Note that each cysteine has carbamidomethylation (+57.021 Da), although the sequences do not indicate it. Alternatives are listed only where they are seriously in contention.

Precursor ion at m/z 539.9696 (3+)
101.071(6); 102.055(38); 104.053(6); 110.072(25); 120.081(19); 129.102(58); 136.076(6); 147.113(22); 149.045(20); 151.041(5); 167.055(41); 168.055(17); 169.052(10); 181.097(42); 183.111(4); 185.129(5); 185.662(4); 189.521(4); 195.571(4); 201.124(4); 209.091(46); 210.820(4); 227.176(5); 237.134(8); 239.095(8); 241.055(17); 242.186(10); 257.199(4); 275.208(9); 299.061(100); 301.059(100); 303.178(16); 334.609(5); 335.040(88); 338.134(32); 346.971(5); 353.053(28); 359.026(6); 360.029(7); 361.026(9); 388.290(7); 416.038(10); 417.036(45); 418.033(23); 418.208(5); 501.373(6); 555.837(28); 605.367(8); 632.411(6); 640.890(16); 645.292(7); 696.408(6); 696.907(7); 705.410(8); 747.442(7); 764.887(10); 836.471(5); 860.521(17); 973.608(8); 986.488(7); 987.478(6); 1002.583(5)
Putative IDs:
* (pyro)-QPEAVHLLDMILKK (99%)
PTMs: cyclisation to pyroglutamate on the N-terminus
Formula: C74H124N18O20S
Cleavages seen: 12 of 13
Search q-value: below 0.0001
Protein: MKIAA0225 protein (Nup205, Q6ZQG1)
Residues: 91-104
Peak identities:
101.071(6) = Q immonium; 102.055(38) = E immonium; 104.053(6) = M immonium; 110.072(25) = H immonium; 120.081(19) = ?; 129.102(58) = y1-H2O; 136.076(6) = ?; 147.113(22) = y1; 149.045(20) = ?; 151.041(5) = ?; 167.055(41) = ?; 168.055(17) = ?; 169.052(10) = ?; 181.097(42) = a2; 183.111(4) = ?; 185.129(5) = ?; 185.662(4) = ?; 189.521(4) = ?; 195.571(4) = ?; 201.124(4) = ?; 209.091(46) = b2; 210.820(4) = ?; 227.176(5) = ?; 237.134(8) = ?; 239.095(8) = ?; 241.055(17) = ?; 242.186(10) = ?; 257.199(4) = ?; 275.208(9) = y2; 299.061(100) = ?; 301.059(100) = ?; 303.178(16) = ?; 334.609(5) = ?; 335.040(88) = ?; 338.134(32) = b3; 346.971(5) = ?; 353.053(28) = ?; 359.026(6) = ?; 360.029(7) = ?; 361.026(9) = ?; 388.290(7) = y3; 416.038(10) = ?; 417.036(45) = ?; 418.033(23) = ?; 418.208(5) = ?; 501.373(6) = y4; 555.837(28) = y9(2+); 605.367(8) = y10(2+); 632.411(6) = y5; 640.890(16) = y11(2+); 645.292(7) = b6; 696.408(6) = y12-H2O(2+); 696.907(7) = y12-NH3(2+); 705.410(8) = y12(2+); 747.442(7) = y6; 764.887(10) = ?; 836.471(5) = ?; 860.521(17) = y7; 973.608(8) = y8; 986.488(7) = b9; 987.478(6) = ?; 1002.583(5) = ?

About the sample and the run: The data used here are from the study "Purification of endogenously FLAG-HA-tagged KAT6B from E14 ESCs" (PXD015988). Sample from Mus musculus. Conditions of this sample: strain: E14 embryonic stem cells; material: nuclear extract; genotype: endogenous N-terminal FLAG-HA-tagged Kat6b; treatment: FLAG affinity purification, bait KAT6B; extract: anti-FLAG pull-down eluate, in-gel trypsin digest. Digest: trypsin. The spectra come from Orbitrap Fusion Lumos, and fragmentation was by HCD.